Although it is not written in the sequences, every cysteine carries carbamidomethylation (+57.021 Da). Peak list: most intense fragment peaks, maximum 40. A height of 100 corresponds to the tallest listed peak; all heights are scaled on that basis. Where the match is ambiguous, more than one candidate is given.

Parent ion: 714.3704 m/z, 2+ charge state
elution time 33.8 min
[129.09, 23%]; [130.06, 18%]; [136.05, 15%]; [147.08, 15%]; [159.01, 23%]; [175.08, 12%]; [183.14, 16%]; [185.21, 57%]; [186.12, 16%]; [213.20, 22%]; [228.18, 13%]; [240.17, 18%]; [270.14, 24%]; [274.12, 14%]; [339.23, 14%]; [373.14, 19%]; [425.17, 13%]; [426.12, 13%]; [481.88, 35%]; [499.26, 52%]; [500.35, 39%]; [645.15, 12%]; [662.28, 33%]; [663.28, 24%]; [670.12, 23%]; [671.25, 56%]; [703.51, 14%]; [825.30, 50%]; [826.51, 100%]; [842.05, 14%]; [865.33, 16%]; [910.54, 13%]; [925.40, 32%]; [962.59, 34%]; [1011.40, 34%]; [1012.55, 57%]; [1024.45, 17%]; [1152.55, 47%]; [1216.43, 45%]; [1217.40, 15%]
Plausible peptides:
- VIGM(ox)SVYYPQVR: 99%
Matched intensity: 29%; Cleavages seen: 8 of 11; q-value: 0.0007; Protein: Protein furry homolog-like (FRYL, O94915); Location: 501-512; Protein's organism: Homo sapiens; Residues the ladder does not order: V1-I2, S5-V6, P9-Q10
Assignments:
175.08,y1 +R
274.12,y2 +V
499.26,y4 +PQ
662.28,y5 +Y
825.30,y6 +Y
1011.40,y8 +SV
213.20,b2 +VI
270.14,b3 +G
645.15,y5-NH3
185.21,a2
136.05,immonium Y

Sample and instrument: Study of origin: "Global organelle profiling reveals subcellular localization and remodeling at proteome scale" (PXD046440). Organisms in this study: Homo sapiens and Human coronavirus OC43. Sample conditions: strain: HEK293; material: cells. The peptides result from digestion with trypsin. The instrument was Orbitrap Fusion Lumos, and the fragmentation method was HCD. Low-resolution MS/MS; allow 0.5 m/z on fragment masses.